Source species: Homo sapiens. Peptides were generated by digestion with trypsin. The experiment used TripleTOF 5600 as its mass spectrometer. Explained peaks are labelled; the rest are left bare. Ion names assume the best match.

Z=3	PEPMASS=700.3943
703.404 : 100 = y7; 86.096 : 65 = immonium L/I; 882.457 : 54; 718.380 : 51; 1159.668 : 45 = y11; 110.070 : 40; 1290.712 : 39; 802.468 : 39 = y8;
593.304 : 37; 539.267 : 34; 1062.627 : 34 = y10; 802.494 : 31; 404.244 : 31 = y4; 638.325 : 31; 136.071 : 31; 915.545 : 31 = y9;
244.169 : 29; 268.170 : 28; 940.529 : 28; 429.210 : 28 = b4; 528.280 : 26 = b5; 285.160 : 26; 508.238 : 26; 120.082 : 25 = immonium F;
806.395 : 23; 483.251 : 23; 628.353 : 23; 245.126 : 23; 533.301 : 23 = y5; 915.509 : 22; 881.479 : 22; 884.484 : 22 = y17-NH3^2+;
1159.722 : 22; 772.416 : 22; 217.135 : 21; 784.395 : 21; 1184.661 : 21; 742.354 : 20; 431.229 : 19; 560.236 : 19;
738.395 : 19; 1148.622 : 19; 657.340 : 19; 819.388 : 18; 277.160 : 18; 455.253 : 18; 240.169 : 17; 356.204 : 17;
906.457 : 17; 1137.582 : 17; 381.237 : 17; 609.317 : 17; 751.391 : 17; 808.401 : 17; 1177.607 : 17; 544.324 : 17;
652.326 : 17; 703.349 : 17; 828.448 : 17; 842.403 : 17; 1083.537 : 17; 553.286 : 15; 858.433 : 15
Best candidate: VTNNVVLEAPFLVGIEGSLK, good
Formula: C96H159N23O29; Calculated mass: 2098.1674 Da; Intensity explained: 28%; Precursor neutral mass: 2098.161 Da; Order taken from the database: V1-N4, V6-A9, G14-I15, G17-K20